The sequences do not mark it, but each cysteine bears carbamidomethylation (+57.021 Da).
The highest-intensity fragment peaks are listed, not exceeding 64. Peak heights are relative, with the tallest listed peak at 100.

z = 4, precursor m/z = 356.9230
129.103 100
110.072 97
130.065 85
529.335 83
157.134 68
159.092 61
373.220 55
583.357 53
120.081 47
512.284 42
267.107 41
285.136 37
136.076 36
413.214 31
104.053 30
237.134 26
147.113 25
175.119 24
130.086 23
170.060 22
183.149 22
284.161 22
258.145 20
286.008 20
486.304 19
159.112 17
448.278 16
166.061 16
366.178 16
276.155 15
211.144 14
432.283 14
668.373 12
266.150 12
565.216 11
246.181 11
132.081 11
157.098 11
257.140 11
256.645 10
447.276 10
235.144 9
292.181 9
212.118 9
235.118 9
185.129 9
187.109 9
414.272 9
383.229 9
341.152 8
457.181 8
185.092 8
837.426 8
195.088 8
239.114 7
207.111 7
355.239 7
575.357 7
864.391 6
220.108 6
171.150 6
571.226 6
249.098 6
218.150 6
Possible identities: {"FHGDNWGVVHEK": "firm"}
Modified residues: none | Elemental formula: C65H89N19O18 | Calculated monoisotopic mass: 1423.6633 Da | Mass error: -0.3 ppm | Explained intensity: 39% | Bond coverage: 8 of 11 | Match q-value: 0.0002 | Source protein: Flagellar attachment zone protein 1 conserved domain-containing protein (1F7.250, Q586D0) | Species: Trypanosoma brucei | Order not fixed by the main ion series: F1-H2, G3-D4, G7-V8
Peaks accounted for: 147.113: y(1) | 276.155: y(2) | 413.214: y(3) | 207.111: y(3)^2+ | 512.284: y(4) | 256.645: y(4)^2+ | 668.373: y(6) | 285.136: b(2) | 457.181: b(4) | 571.226: b(5) | 129.103: y(1)-H2O | 130.086: y(1)-NH3 | 258.145: y(2)-H2O | 837.426: y(7)-NH3 | 257.140: a(2) | 366.178: int. VHE | 110.072: immonium H | 120.081: immonium F | 159.092: immonium W

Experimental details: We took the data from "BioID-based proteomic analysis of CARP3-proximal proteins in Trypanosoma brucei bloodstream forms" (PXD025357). Sample: Trypanosoma brucei. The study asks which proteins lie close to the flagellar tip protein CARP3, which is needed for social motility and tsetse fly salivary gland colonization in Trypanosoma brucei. Sample conditions: material: cells; time: bloodstream form. The digesting enzyme was trypsin. Spectra were acquired on Q Exactive. The software merged each recognised isotope cluster into one peak at charge 1.